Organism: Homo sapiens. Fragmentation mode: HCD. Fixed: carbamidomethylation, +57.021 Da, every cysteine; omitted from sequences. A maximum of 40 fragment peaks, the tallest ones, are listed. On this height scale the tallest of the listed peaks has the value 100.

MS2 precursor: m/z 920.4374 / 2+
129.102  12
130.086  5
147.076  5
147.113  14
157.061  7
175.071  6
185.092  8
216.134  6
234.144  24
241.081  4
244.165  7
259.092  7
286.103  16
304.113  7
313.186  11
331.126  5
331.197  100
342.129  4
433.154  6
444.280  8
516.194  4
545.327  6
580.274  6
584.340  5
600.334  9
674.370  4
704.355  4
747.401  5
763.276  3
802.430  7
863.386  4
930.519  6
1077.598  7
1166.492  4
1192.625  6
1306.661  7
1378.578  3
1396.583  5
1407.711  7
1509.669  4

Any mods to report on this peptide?
None.

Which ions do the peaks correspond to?
147.113: y1 +K
234.144: y2 +S
331.197: y3 +P
444.280: y4 +L
545.327: y5 +T
674.370: y6 +E
802.430: y7 +Q
930.519: y8 +K
1077.598: y9 +F
1192.625: y10 +D
1306.661: y11 +N
1407.711: y12 +T
704.355: y12++
175.071: b2 +SS
304.113: b3 +E
433.154: b4 +E
763.276: b7 +TND
1166.492: b10 +FKQ
1396.583: b12 +ET
1509.669: b13 +L
129.102: y1-H2O
130.086: y1-NH3
216.134: y2-H2O
313.186: y3-H2O
157.061: b2-H2O
286.103: b3-H2O
516.194: b5-H2O
1378.578: b12-H2O
147.076: a2
185.092: int(PS)
241.081: int(EE-H2O)
259.092: int(EE)
331.126: int(TND)

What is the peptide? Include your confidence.
SSEETNDFKQETLPSK (0.99)

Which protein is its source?
Osteopontin (SPP1, P10451), residues 62 to 77.

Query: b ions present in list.
b2, b3, b4, b7, b10, b12 and b13.

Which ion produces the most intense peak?
The m/z 331.197 peak is y3, meaning the last 3 residues (PSK), charge 1+.

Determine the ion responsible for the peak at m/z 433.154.
Peak m/z 433.154 -> b4: the first 4 residues (SSEE), charge 1+.